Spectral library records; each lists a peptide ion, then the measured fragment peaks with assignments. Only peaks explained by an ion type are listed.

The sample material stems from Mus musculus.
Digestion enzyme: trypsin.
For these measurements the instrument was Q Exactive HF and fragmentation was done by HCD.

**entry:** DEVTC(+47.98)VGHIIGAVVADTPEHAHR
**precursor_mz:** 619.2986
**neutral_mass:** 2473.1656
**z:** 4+
Peak m/z|Abund %|annotation
110.07|12|immonium H
143.12|10|internal IG-CO
171.11|10|internal IG
175.12|20|y1
195.09|29|internal GH
201.12|10|internal VT
217.08|77|a2
228.13|28|internal GAV
245.08|100|b2
308.17|25|internal GHI
344.14|15|b3
373.69|24|y6(2+)
383.22|10|y3
424.21|31|y7(2+)
445.19|10|b4
517.24|26|y9(2+)
520.27|11|y4
566.78|29|y10(2+)
593.98|40|y17(3+)
616.31|10|y11(2+)
627.00|18|y18(3+)
680.34|37|y13(2+)
736.88|23|y14(2+)
746.37|49|y6
793.43|13|y15(2+)
847.42|20|y7
962.44|19|y8
1033.48|25|y9
Confidence: good, 85%

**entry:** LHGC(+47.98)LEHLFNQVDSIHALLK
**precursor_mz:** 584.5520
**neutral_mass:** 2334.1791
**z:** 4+
Peak m/z|Abund %|annotation
101.07|24|immonium Q
110.07|89|immonium H
120.08|61|immonium F
129.10|50|y1-H2O
130.09|31|y1-NH3
147.11|53|y1
201.12|100|internal SI
223.16|24|a2
243.11|20|internal NQ
251.15|68|b2
260.20|21|y2
291.19|23|y5(2+)
308.17|26|b3
419.68|41|b7(2+)
444.32|29|y4
459.17|35|b4
572.25|18|b5
581.38|47|y5
606.78|19|b10(2+)
701.29|21|b6
781.49|26|y7
838.35|25|b7
896.52|89|y8
995.59|23|y9
Confidence: good, 90%